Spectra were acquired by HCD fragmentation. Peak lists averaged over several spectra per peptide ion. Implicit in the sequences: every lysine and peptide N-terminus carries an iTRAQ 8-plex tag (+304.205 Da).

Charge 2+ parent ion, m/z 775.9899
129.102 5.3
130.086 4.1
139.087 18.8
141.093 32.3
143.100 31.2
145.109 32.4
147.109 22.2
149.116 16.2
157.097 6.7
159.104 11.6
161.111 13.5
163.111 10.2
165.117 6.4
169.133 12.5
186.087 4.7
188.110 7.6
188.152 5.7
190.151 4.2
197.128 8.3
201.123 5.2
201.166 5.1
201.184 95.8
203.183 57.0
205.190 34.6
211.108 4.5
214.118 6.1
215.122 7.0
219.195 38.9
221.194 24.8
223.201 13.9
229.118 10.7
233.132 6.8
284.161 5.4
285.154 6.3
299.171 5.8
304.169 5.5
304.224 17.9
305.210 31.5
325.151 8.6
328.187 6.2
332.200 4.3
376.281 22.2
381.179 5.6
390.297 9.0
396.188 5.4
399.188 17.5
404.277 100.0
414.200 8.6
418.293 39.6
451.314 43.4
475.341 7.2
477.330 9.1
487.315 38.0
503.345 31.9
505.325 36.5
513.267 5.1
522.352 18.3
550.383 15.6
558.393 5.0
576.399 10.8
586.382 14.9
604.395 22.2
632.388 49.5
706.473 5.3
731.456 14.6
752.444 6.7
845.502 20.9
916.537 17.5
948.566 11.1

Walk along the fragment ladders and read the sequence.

The 2+ precursor at m/z 775.9899 corresponds to a neutral mass of 1549.965 Da.

With water plus a proton (19.018) as the starting point, the y ladder from the C-terminus reads:
y1 451.314: +432.296 = K(+304.21)
y2 522.352: +71.038 = A
y4 706.473: +184.121 = a gap, perhaps A + L/I
Whole peptide (MH+) minus the last y ion: 844.50 = residues not identified by this step

We read the b series from the N-terminus, starting from a proton (1.007):
b1 404.277: +403.270 = V with the terminal +304.21
b2 503.345: +99.068 = V
b3 632.388: +129.043 = E
b4 731.456: +99.068 = V
b5 845.502: +114.046 = N
b6 916.537: +71.035 = A
Remainder from the last b ion to MH+ minus water: 616.42 = residues not identified by this step

Across the two ladders, b 916.537 to the complement of y 522.352: 113.09 = L/I

VVEVNALAK matches; calculated mass 1549.965 Da. These steps cannot tell L from I.

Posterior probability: 0.99
What each peak is: {"internal-VNA": 285.154, "internal-NAL": 299.171, "whole tag": 305.210, "internal-VEV": 328.187, "a1": 376.281, "b1": 404.277, "internal-EVNA": 414.200, "y1": 451.314, "b2": 503.345, "y2-NH3": 505.325, "y2": 522.352, "a3": 604.395, "b3": 632.388, "y4": 706.473, "b4": 731.456, "b5": 845.502, "b6": 916.537}